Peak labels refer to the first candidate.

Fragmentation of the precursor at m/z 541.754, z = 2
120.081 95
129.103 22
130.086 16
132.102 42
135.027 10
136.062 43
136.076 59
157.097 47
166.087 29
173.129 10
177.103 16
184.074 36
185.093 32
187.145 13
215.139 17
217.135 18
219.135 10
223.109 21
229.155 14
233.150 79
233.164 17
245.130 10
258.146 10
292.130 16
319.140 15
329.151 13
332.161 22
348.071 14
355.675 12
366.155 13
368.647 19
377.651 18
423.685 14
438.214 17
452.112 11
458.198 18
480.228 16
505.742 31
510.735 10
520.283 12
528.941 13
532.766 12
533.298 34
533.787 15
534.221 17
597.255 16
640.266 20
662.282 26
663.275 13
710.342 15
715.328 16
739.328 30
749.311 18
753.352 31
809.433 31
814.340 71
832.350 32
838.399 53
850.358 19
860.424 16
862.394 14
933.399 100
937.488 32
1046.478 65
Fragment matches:
| m/z | ion |
|---|---|
| 132.102 | y1 |
| 233.150 | y2 |
| 185.093 | b2 |
| 332.161 | b3 |
| 534.221 | b5 |
| 662.282 | b6 |
| 749.311 | b7 |
| 850.358 | b8 |
| 215.139 | y2-H2O |
| 832.350 | b8-H2O |
| 933.399 | b9-H2O |
| 157.097 | a2 |
| 120.081 | immonium F |
Candidate: SPFSDQSTTL
Confidence in the match: confident
Intensity explained: 33% | Bond coverage: 7 of 9 | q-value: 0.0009 | Protein match: Inositol 1,4,5-trisphosphate-gated calcium channel ITPR1 (ITPR1, Q14643) | Protein positions: 1502-1511 | Organism: Homo sapiens | Measured neutral mass: 1081.493 Da | Stretches of unproven order: S1-P2, S4-D5

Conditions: The sample was prepared from Homo sapiens. Recorded for this sample: material: primary tumor tissue (colon); clinical group: gastrointestinal stromal tumor; extract: HLA class I peptides (W6/32 immunoprecipitation). The spectra come from peptides that were not subjected to protease digestion. Mass spectrometer used: Orbitrap Ascend.